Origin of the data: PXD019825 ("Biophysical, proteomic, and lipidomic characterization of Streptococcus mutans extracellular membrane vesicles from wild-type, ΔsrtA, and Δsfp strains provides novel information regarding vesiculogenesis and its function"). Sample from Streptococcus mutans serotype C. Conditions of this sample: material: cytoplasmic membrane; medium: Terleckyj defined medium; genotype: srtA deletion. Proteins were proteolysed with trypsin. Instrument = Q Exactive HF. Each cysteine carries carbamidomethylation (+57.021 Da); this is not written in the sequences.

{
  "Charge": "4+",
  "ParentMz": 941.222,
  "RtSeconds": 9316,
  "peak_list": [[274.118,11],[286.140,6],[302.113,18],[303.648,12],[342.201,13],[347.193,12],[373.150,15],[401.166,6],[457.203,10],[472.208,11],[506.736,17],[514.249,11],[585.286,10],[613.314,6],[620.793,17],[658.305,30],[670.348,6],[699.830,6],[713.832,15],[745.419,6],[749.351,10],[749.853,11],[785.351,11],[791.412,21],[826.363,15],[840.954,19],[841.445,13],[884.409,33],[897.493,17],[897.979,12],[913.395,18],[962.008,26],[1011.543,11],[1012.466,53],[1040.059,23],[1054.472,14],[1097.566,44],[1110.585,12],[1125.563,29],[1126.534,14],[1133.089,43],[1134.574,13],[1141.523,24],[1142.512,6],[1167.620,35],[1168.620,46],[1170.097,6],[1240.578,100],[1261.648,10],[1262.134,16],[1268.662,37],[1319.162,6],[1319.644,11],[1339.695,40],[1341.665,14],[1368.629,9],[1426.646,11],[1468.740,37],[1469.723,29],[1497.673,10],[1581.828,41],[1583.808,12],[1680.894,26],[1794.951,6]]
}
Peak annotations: no ion series assigned
Top candidate: none found
Observed mass: 3760.859 Da